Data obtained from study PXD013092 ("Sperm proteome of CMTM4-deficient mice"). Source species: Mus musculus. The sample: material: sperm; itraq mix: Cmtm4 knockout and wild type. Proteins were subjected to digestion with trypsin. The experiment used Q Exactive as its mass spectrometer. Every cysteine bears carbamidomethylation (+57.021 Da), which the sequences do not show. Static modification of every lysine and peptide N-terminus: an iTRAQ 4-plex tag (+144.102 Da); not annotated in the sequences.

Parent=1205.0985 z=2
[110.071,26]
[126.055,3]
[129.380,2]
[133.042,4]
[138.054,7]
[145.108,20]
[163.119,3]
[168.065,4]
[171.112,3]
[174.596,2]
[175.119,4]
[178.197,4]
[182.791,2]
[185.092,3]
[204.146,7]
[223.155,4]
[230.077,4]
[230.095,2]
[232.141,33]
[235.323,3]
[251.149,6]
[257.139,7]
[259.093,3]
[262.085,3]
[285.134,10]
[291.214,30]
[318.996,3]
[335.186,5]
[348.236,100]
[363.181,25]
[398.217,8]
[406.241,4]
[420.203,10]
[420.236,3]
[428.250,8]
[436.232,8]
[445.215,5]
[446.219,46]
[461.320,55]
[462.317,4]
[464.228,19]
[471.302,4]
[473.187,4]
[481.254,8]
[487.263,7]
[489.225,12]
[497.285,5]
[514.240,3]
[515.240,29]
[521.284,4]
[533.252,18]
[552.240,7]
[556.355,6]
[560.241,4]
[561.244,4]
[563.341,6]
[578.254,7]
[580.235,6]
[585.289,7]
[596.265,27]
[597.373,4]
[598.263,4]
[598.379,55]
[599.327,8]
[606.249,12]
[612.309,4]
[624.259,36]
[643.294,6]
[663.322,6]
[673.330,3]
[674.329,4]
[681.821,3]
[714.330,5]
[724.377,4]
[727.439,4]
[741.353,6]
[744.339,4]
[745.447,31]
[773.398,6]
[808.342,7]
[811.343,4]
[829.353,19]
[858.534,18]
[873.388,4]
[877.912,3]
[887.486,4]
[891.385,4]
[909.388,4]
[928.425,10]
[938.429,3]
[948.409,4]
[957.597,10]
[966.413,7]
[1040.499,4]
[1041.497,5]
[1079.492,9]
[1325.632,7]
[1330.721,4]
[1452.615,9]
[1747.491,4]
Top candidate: SMTCPSTGLEEDVLFHIGK (99%)
Mods: only the fixed ones
Elemental formula: C99[13C]6H169N25[15N]2O33S2
Calculated mass: 2408.1960 Da
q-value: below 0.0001
Taxon: Mus musculus
Precursor neutral mass: 2408.182 Da
Stretches of unproven order: P5-S6, E10-D12
Annotation: y1+ (291.214); y2+ (348.236); y3+ (461.320); y4+ (598.379); y5+ (745.447); y6+ (858.534); y7+ (957.597); y10+ (1330.721); b1+ (232.141); b2+ (363.181); b3+ (464.228); b4+ (624.259); b6+ (808.342); b7+ (909.388); b8+ (966.413); b9+ (1079.492); b12+ (1452.615); b3-H2O+ (446.219); b4-H2O+ (606.249); b7-H2O+ (891.385); b8-H2O+ (948.409); a1+ (204.146); a2+ (335.186); a3+ (436.232); a4+ (596.265); internal GL (171.112); internal PS (185.092); internal HI-CO (223.155); internal HI (251.149); internal FH-CO (257.139); internal EE (259.093); internal TC (262.085); internal FH (285.134); internal LFH (398.217); internal EEDV (473.187); internal VLFH (497.285); internal PSTGLE (585.289); imm(H) (110.071); imm(C(cam)) (133.042); intact tag (145.108)